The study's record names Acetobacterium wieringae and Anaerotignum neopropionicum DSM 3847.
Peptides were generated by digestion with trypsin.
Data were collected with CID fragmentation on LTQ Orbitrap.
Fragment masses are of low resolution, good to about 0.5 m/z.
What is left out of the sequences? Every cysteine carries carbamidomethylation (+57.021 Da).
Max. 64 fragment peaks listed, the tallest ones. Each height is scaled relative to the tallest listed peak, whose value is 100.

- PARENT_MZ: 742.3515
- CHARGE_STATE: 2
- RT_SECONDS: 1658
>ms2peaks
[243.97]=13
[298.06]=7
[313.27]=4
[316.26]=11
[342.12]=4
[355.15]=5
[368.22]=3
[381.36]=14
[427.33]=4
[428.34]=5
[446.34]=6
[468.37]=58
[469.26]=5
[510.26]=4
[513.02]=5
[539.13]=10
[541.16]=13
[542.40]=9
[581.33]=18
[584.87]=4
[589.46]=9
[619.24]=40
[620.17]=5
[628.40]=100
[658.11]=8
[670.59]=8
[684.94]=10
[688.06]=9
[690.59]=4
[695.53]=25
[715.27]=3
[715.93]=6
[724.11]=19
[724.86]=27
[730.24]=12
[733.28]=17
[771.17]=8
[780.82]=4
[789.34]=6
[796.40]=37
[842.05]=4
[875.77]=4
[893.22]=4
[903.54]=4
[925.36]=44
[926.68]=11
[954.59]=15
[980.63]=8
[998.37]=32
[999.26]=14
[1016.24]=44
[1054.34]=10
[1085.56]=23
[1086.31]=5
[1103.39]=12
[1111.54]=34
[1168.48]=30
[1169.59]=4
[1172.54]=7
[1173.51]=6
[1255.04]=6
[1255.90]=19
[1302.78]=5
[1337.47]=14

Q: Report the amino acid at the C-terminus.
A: Lysine (K)

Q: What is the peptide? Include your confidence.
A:
* DLSGGEETNISSFK - 99%

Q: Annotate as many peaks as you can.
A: 298.06 b3-H2O, 316.26 b3, 355.15 b4-H2O, 381.36 y3, 468.37 y4, 469.26 y4 isotope, 541.16 b6-H2O, 581.33 y5, 584.87 y11++, 619.24 y12-H2O++, 628.40 y12++, 684.94 y13++, 688.06 b7, 695.53 y6, 733.28 p-H2O++, 771.17 b8-H2O, 789.34 b8, 796.40 y7, 903.54 b9, 925.36 y8, 998.37 b10-H2O, 999.26 b10-H2O isotope, 1016.24 b10, 1054.34 y9, 1085.56 b11-H2O, 1103.39 b11, 1111.54 y10, 1168.48 y11, 1169.59 y11 isotope, 1172.54 b12-H2O, 1337.47 b13

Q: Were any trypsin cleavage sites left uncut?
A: No missed cleavages.

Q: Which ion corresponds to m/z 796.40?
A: That's y7 at m/z 796.40, in other words the last 7 residues (TNISSFK), charge 1+.

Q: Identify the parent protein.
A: Endo-1,4-beta-xylanase A (xynA1_1, A0A136WID8, Anaerotignum neopropionicum), residues 1449 to 1462.